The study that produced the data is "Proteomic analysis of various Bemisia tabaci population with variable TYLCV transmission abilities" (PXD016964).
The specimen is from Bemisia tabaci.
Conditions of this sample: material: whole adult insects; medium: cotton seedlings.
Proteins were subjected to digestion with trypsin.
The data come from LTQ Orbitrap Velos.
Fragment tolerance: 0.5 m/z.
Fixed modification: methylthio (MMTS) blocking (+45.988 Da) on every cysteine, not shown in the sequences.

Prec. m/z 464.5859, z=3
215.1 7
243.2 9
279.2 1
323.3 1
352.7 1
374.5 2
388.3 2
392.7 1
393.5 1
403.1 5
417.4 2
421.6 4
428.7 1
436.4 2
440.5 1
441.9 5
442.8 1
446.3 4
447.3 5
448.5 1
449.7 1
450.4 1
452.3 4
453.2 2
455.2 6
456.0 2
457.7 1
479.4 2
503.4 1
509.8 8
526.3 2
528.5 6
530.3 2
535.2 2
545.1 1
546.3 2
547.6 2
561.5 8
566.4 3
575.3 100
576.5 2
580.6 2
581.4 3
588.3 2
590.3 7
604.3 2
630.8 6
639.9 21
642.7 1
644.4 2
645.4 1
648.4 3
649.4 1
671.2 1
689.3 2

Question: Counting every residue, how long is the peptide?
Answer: Residue count: 12.

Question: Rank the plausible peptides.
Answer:
1) LEMVDTISDKLK	near certain

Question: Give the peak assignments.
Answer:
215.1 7 a2
243.2 9 b2
279.2 1 ?
323.3 1 ?
352.7 1 ?
374.5 2 ?
388.3 2 ?
392.7 1 ?
393.5 1 ?
403.1 5 ?
417.4 2 ?
421.6 4 ?
428.7 1 ?
436.4 2 ?
440.5 1 ?
441.9 5 ?
442.8 1 ?
446.3 4 ?
447.3 5 ?
448.5 1 ?
449.7 1 ?
450.4 1 ?
452.3 4 ?
453.2 2 ?
455.2 6 ?
456.0 2 ?
457.7 1 ?
479.4 2 ?
503.4 1 ?
509.8 8 y9++
526.3 2 ?
528.5 6 ?
530.3 2 ?
535.2 2 ?
545.1 1 ?
546.3 2 ?
547.6 2 ?
561.5 8 ?
566.4 3 ?
575.3 100 y10++
576.5 2 ?
580.6 2 ?
581.4 3 ?
588.3 2 ?
590.3 7 y5
604.3 2 ?
630.8 6 ?
639.9 21 y11++
642.7 1 ?
644.4 2 ?
645.4 1 ?
648.4 3 ?
649.4 1 ?
671.2 1 ?
689.3 2 ?